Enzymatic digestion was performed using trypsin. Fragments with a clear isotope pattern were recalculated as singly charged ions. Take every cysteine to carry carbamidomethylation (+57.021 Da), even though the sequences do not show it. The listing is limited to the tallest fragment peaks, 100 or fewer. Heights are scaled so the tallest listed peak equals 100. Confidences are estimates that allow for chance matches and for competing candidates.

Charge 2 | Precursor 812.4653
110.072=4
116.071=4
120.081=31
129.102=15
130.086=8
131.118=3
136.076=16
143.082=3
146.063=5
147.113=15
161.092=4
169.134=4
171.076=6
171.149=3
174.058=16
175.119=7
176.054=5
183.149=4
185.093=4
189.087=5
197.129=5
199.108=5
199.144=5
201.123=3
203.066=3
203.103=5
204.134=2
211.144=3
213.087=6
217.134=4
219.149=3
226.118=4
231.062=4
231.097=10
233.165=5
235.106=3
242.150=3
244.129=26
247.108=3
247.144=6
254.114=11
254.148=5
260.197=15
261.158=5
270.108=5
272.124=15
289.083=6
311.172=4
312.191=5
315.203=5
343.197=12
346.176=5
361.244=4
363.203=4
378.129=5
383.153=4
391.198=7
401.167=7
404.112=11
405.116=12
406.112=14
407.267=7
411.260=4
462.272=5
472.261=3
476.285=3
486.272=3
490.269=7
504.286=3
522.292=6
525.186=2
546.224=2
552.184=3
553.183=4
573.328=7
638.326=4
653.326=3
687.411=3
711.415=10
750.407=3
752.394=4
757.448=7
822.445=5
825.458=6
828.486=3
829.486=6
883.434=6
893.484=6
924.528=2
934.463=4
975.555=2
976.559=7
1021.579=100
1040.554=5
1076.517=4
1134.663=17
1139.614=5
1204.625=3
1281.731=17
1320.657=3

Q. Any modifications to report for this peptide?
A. No reportable modification.

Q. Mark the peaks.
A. 175.119 (y1 +R) | 711.415 (y7) | 825.458 (y8 +N) | 924.528 (y9 +V) | 1021.579 (y10 +P) | 1134.663 (y11 +L) | 244.129 (b3 +SGV) | 343.197 (b4 +V) | 490.269 (b5 +F) | 1281.731 (b13) | 226.118 (b3-H2O) | 472.261 (b5-H2O) | 315.203 (a4) | 462.272 (a5) | 311.172 (internal PVN) | 120.081 (F immonium)

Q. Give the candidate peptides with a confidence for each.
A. SGVVFLPVNPALSAPR (almost certain, 99%)

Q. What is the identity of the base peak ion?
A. Ion: y10. m/z: 1021.579. Corresponds to the last 10 residues (PVNPALSAPR), charge 1+.

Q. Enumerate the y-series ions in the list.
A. y1, y7, y8, y9, y10 and y11.

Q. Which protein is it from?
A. SFRICE_005647 (SFRICE_005647, A0A2H1WWU6, Spodoptera frugiperda), residues 307 to 322; number of other genes with the same peptide: 2.